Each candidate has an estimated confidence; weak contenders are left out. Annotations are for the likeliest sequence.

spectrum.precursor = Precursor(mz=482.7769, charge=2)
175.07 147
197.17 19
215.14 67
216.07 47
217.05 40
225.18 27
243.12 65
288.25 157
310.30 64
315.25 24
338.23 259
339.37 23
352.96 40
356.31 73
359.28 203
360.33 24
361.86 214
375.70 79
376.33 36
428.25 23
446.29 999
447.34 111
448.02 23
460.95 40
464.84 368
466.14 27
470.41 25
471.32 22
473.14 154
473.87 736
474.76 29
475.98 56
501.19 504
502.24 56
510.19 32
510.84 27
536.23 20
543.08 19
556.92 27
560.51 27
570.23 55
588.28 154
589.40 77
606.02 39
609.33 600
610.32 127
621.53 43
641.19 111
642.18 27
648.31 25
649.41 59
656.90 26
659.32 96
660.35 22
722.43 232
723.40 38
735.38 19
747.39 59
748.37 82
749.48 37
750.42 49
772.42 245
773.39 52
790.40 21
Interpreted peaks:
ion	m/z
y1	175.07
y2	288.25
y3	359.28
y4	446.29
y5	609.33
y6	722.43
y6++	361.86
b2	243.12
b3	356.31
b7	790.40
y4-H2O	428.25
b2-H2O	225.18
b3-H2O	338.23
b4-H2O	501.19
b5-H2O	588.28
b6-H2O	659.32
b7-H2O	772.42
a2	215.14
a6	649.41
parent-H2O++	473.87
y3 isotope	360.33
y4 isotope	447.34
b4-H2O isotope	502.24
b5-H2O isotope	589.40
y5 isotope	610.32
b6-H2O isotope	660.35
y6 isotope	723.40
b7-H2O isotope	773.39
Likeliest peptide: ELLYSAIR
P(correct): 98%
Not ruled out: none
PTMs: none
Molecular formula: C44H73N11O13
Error: +0.3 ppm
Intensity explained: 75%
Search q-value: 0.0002

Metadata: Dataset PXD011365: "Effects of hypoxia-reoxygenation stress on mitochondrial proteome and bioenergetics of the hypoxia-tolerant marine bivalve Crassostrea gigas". Species sampled: Magallana gigas. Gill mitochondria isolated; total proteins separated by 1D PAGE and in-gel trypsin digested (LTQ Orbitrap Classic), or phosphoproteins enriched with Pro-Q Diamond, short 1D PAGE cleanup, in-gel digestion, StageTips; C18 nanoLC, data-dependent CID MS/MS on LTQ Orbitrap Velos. The digestion used trypsin. Low-resolution MS/MS; allow 0.5 m/z on fragment masses.